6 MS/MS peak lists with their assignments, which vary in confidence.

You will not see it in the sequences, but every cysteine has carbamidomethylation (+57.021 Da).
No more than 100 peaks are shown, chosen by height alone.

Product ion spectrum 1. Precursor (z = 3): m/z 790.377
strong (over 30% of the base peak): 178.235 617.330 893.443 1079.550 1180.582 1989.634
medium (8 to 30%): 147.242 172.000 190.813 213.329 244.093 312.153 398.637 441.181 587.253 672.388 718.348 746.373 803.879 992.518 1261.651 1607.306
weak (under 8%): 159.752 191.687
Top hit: AGM(+15.99)ESIIEDQVTSVFEAEELR, probability 90%
Fragment matches:
* 893.443 = y7
* 1079.550 = y9
* 617.330 = y5
* 992.518 = y8
* 746.373 = y6
* 1261.651 = y11-H2O
* 587.253 = b6-H2O
* 244.093 = internal-DQ
* 718.348 = b7

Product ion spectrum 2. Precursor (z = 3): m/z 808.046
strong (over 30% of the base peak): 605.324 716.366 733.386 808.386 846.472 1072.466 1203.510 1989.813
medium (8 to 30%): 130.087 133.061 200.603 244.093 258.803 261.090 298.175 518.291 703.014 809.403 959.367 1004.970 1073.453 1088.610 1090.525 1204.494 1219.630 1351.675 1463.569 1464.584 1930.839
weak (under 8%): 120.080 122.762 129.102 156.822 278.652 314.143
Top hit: DQDEEDRAIMMELLQSGKGEK, probability 99%
Fragment matches:
* 1072.466 = b9
* 605.324 = y6
* 733.386 = y7
* 1203.510 = b10
* 846.472 = y8
* 716.366 = y7-NH3
* 959.367 = b8
* 244.093 = b2
* 1219.630 = y11
* 518.291 = y5
* 1464.584 = b12 isotope
* 1463.569 = b12
* 1088.610 = y10
* 130.087 = y1-NH3
* 261.090 = internal-ME
* 129.102 = y1-H2O

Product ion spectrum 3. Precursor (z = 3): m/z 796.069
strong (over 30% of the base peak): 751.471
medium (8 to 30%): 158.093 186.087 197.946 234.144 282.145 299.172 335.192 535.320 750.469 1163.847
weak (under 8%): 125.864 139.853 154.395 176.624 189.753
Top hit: NALEQSLQDM(+15.99)HDVLLQSITSK, probability 60%
Fragment matches:
* 158.093 = a2
* 335.192 = y3
* 299.172 = b3
* 186.087 = b2
* 282.145 = b3-NH3
* 234.144 = y2

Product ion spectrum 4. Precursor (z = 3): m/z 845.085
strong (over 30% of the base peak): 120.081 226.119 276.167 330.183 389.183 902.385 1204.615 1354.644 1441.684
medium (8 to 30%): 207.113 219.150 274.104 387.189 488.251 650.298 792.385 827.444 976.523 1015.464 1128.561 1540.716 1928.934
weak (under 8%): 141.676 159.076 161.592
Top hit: ISFVGTPQYVSPELLHDCVDTR, probability 90%
Fragment matches:
* 1354.644 = y11
* 1441.684 = y12
* 276.167 = y2
* 226.119 = internal-PQ
* 902.385 = y7
* 389.183 = internal-PQY
* 330.183 = b3-H2O
* 120.081 = Imm-F
* 1928.934 = y16
* 1015.464 = y8
* 650.298 = y5
* 488.251 = internal-PQYV
* 1540.716 = y13
* 1128.561 = y9
* 159.076 = internal-GT

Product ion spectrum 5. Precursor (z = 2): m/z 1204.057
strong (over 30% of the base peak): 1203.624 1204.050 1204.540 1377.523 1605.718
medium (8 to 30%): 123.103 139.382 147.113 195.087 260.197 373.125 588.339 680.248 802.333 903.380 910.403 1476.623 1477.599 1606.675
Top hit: HGSFCNVTTDEEVEITNVDIK, probability 90%
Fragment matches:
* 1377.523 = b12
* 260.197 = y2
* 903.380 = b8
* 802.333 = b7
* 588.339 = y5
* 910.403 = b16++
* 147.113 = y1
* 1476.623 = b13
* 195.087 = b2

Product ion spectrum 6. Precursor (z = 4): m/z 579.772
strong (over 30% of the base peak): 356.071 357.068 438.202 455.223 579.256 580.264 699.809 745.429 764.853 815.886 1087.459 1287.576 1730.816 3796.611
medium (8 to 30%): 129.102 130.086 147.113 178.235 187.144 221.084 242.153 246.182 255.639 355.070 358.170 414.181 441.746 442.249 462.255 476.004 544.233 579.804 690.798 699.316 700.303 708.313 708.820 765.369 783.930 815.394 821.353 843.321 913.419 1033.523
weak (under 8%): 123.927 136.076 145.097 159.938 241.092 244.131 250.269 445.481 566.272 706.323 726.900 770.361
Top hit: DKNPMTTLQSIHEDEDESVK, probability 99%
Fragment matches:
* 1087.459 = y9
* 1730.816 = y15
* 699.809 = y12-NH3++
* 764.853 = y13++
* 438.202 = b4-NH3
* 1287.576 = y11
* 455.223 = b4
* 699.316 = y12-H2O++
* 147.113 = y1
* 815.394 = y14++
* 129.102 = y1-H2O
* 130.086 = y1-NH3
* 246.182 = y2
* 544.233 = y9++
* 821.353 = y7
* 708.313 = y12++
* 462.255 = y4
* 358.170 = b3
* 244.131 = b2
* 706.323 = y6
* 770.361 = b7-H2O

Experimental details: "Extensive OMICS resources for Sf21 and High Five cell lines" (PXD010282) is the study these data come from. Species listed for the study: Spodoptera frugiperda and Trichoplusia ni. The proteins had been digested by trypsin. Where isotope peaks gave a fragment's charge, it was converted to its singly charged m/z.